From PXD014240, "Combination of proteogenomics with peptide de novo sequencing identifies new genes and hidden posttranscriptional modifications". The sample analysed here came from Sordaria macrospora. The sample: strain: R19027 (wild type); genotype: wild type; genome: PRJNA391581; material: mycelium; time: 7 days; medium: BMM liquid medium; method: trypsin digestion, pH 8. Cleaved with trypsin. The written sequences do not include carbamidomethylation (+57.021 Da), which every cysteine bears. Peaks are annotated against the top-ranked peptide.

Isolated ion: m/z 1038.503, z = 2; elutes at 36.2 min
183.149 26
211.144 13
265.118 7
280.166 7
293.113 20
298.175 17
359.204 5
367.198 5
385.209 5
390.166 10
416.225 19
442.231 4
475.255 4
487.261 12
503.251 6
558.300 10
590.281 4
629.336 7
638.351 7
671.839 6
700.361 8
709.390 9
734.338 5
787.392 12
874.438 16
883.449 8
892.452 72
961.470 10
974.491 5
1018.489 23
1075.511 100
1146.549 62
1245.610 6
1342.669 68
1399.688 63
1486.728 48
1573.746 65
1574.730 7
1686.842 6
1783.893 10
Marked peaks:
359.20,y3 +PSR
416.23,y4 +G
487.26,y5 +A
558.30,y6 +A
629.34,y7 +A
874.44,y10 +SSA
961.47,y11 +S
1018.49,y12 +G
1075.51,y13 +G
1146.55,y14 +A
1245.61,y15 +V
1342.67,y16 +P
671.84,y16++
1399.69,y17 +G
1486.73,y18 +S
1573.75,y19 +S
1686.84,y20 +I
1783.89,y21 +P
892.45,y21++
293.11,b2 +YE
390.17,b3 +P
503.25,b4 +I
590.28,b5 +S
734.34,b7 +SG
883.45,y21-H2O++
265.12,a2
475.26,a4
183.15,int(PI-CO)
211.14,int(PI)
280.17,int(PIS-H2O)
298.18,int(PIS)
385.21,int(PISS)
442.23,int(PISSG)
Candidates, best first: {"YEPISSGPVAGGSSSAAAAGPSR": "almost certain"}
Modifications: none
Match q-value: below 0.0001
Observed mass: 2074.991 Da